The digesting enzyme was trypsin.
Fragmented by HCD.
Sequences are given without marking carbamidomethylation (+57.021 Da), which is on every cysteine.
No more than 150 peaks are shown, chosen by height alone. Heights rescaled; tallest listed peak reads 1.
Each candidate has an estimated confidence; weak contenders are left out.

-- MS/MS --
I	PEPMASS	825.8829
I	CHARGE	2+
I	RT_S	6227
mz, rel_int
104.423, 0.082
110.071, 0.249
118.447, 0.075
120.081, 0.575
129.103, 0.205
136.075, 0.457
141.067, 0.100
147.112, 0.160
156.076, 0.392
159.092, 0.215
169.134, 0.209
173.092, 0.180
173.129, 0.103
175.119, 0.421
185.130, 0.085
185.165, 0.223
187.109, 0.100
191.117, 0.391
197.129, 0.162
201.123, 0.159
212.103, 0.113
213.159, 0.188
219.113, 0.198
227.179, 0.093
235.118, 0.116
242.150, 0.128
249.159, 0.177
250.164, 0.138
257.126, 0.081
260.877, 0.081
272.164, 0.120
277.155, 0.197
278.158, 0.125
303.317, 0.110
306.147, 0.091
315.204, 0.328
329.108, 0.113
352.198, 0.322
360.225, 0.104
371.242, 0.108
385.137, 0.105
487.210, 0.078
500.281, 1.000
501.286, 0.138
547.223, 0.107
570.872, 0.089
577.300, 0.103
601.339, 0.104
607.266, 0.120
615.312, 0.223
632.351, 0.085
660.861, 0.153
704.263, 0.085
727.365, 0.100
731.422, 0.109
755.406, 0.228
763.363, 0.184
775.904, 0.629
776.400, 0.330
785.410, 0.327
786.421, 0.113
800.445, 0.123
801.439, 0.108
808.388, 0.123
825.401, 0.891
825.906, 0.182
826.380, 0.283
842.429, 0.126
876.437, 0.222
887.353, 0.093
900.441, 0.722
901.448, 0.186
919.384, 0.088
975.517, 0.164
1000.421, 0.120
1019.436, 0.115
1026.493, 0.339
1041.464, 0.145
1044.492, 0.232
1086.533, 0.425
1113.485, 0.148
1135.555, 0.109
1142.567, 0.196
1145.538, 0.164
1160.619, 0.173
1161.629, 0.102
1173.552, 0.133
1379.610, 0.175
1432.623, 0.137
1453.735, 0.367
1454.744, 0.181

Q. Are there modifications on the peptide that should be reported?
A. Modifications to report: none.

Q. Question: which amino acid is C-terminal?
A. Lysine (K)

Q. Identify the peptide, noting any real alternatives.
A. ATVDECVLADFDPAK - near certain, 99%

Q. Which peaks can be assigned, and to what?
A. imm. F = 120.081, y3 = 315.204, y8 = 876.437, y1-H2O = 129.103, y7 = 763.363, b2 = 173.092, y12 = 1379.610, y9 = 975.517, y1 = 147.112, y2-NH3 = 201.123, b3 = 272.164, y10 = 1135.555, y5 = 577.300